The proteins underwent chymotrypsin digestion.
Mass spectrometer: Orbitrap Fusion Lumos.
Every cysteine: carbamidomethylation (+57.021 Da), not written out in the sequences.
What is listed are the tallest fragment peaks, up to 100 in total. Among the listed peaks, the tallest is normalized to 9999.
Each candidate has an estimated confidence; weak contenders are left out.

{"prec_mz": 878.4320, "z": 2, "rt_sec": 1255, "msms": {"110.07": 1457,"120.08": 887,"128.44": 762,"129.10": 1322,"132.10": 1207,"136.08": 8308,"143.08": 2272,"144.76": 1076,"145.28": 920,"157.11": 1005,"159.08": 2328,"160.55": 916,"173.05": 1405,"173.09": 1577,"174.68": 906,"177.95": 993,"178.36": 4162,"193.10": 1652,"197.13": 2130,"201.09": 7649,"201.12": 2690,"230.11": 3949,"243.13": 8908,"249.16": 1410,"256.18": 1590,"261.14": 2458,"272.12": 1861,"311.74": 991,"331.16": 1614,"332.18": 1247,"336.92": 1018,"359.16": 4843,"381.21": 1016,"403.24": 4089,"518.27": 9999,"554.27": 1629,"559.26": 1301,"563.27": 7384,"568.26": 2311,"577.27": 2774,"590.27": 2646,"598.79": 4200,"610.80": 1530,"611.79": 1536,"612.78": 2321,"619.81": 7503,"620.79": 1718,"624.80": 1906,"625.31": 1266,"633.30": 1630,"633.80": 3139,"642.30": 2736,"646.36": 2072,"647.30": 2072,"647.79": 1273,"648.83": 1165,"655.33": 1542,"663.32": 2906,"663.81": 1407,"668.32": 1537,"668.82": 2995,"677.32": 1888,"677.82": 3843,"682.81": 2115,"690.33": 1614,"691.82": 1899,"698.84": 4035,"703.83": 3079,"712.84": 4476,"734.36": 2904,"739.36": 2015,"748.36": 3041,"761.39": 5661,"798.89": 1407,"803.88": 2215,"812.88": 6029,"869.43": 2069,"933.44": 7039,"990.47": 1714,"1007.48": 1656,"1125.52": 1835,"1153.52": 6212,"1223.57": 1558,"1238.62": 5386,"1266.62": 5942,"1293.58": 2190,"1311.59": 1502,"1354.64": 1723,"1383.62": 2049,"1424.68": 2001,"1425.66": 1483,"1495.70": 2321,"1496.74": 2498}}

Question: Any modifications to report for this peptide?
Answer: Yes. Reportable: deamidation on N8.

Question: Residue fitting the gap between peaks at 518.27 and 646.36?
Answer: Spacing 128.09 -> lysine (K), residue mass 128.09.

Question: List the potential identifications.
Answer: RVFDKDGN(deam)GYISAAEL
ID confidence: 98%

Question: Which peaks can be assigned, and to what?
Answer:
120.08,F immonium
132.10,y(1)
136.08,Y immonium
143.08,AA internal
159.08,SA internal
173.05,DG internal
173.09,AE-CO internal
201.09,AE internal
201.12,IS internal
230.11,SAA internal
243.13,y(2)-H2O
256.18,b(2)
261.14,y(2)
272.12,AAE internal
332.18,y(3)
359.16,DKD internal
403.24,b(3)
518.27,b(4)
568.26,b(10)-H2O(2+)
577.27,b(10)(2+)
610.80,y(12)-H2O(2+)
619.81,y(12)(2+)
624.80,b(11)-H2O(2+)
633.80,b(11)(2+)
646.36,b(5)
668.32,b(12)-H2O(2+)
668.82,b(12)-NH3(2+)
677.32,b(12)(2+)
703.83,b(13)-H2O(2+)
712.84,b(13)(2+)
739.36,b(14)-H2O(2+)
748.36,b(14)(2+)
761.39,b(6)
803.88,b(15)-H2O(2+)
812.88,b(15)(2+)
869.43,precursor-H2O(2+)
933.44,b(8)
990.47,b(9)
1153.52,b(10)
1266.62,b(11)
1424.68,b(13)
1495.70,b(14)

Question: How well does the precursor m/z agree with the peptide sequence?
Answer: The deviation from the calculated m/z of 878.4310 is +1.1 ppm.